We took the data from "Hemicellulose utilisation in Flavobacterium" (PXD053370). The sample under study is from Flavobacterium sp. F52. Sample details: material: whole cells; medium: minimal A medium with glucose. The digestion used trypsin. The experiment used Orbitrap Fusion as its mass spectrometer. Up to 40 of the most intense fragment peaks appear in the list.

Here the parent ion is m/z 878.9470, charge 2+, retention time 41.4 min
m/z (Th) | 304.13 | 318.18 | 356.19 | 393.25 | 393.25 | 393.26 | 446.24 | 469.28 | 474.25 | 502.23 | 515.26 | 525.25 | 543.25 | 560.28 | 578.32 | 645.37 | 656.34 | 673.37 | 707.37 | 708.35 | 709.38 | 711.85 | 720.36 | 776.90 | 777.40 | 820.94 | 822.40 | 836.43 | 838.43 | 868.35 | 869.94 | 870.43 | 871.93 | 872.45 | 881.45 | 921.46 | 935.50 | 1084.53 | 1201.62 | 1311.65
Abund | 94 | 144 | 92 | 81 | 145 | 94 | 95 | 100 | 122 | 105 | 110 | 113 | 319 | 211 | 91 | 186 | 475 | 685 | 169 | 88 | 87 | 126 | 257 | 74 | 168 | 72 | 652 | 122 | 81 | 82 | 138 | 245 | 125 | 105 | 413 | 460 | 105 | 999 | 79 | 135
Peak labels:
1084.53,y9
673.37,b6
822.40,y7
921.46,y8
543.25,b5-17
720.36,y12(2+)
870.43,p-17(2+)
560.28,b5
645.37,a6
707.37,y6
393.25,y3
318.18,b3
869.94,p-18(2+)
1311.65,y11
711.85,y12-17(2+)
836.43,b7
935.50,b8
469.28,internal-LQNI
446.24,b4
356.19,internal-LQN
578.32,y5
776.90,y13(2+)
Matches:
#1 GFLQNIYVDEGQFVK (prob. 0.99)
Modifications: none | Theoretical neutral mass: 1755.8832 Da | Cleavages seen: 10 of 14 | Stretches of unproven order: G1-F2, G11-Q12, F13-K15